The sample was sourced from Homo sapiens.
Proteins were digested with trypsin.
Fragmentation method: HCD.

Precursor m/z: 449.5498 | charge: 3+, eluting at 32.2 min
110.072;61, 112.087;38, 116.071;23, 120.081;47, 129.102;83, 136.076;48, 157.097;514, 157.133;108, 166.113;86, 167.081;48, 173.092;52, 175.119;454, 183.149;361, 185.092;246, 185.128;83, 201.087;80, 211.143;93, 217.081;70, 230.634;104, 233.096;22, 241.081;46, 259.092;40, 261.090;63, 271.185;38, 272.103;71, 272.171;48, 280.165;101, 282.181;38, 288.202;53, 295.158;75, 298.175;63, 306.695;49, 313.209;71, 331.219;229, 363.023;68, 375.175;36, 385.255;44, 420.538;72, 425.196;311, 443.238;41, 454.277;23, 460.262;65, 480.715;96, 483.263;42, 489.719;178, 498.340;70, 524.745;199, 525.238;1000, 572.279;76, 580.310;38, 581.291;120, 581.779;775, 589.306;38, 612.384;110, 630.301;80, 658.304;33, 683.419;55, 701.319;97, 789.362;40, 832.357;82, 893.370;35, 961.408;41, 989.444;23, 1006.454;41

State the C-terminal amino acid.
Arginine, symbol R.

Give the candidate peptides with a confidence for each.
1) SPLAQ(deam)MEEERR: almost certain

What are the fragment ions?
175.119 [y1], 331.219 [y2], 166.113 [y2^2], 460.262 [y3], 230.634 [y3^2], 589.306 [y4], 295.158 [y4^2], 425.196 [y6^2], 489.719 [y7^2], 525.238 [y8^2], 581.779 [y9^2], 630.301 [y10^2], 420.538 [y10^3], 185.092 [b2], 298.175 [b3], 313.209 [y2-H2O], 443.238 [y3-NH3], 572.279 [y4-NH3], 701.319 [y5-NH3], 832.357 [y6-NH3], 961.408 [y7-NH3], 480.715 [y7-H2O^2], 167.081 [b2-H2O], 280.165 [b3-H2O], 157.097 [a2], 157.133 [int. LA-CO], 173.092 [int. AQ(deam)-CO], 183.149 [int. PL-CO], 185.128 [int. LA], 201.087 [int. AQ(deam)], 211.143 [int. PL], 233.096 [int. Q(deam)M-CO], 241.081 [int. EE-H2O], 259.092 [int. EE], 261.090 [int. Q(deam)M], 282.181 [int. PLA], 112.087 [imm(R-NH3)]